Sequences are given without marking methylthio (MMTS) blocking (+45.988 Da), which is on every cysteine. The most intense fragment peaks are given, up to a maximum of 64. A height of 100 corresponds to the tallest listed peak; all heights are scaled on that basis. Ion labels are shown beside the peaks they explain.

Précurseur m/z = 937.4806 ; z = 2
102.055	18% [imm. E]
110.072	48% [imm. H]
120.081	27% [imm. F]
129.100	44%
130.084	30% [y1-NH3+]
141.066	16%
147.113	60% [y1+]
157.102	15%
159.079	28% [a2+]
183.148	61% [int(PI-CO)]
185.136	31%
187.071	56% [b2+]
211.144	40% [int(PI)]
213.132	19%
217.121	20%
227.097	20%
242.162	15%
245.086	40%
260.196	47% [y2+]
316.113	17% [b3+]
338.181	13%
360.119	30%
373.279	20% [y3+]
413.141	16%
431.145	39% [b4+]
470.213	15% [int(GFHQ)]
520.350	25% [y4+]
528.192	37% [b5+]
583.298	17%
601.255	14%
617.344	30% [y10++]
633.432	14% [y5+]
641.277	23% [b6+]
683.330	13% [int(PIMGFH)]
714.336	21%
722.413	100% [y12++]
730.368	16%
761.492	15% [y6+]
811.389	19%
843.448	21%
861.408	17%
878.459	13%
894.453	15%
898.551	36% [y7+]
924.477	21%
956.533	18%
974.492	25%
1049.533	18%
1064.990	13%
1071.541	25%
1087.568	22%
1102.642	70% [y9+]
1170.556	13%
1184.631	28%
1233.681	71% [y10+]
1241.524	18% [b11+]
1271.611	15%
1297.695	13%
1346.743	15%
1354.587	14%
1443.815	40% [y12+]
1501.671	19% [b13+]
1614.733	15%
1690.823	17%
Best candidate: ADEDPIMGFHQIFLLK
Chance of being right: 99%
Next best: none close
Mods: none
Theoretical neutral mass: 1872.9444 Da
Explained intensity: 59%
Backbone bonds with an ion: 13 of 15
Observed mass: 1872.947 Da

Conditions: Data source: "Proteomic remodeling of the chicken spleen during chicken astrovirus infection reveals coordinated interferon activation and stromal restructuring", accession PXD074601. The biological source of the sample is Gallus gallus. Sample details: strain: specific-pathogen-free White Leghorn; material: spleen; time: 4 days post-infection. Peptides were generated by digestion with trypsin. Instrument: Q Exactive.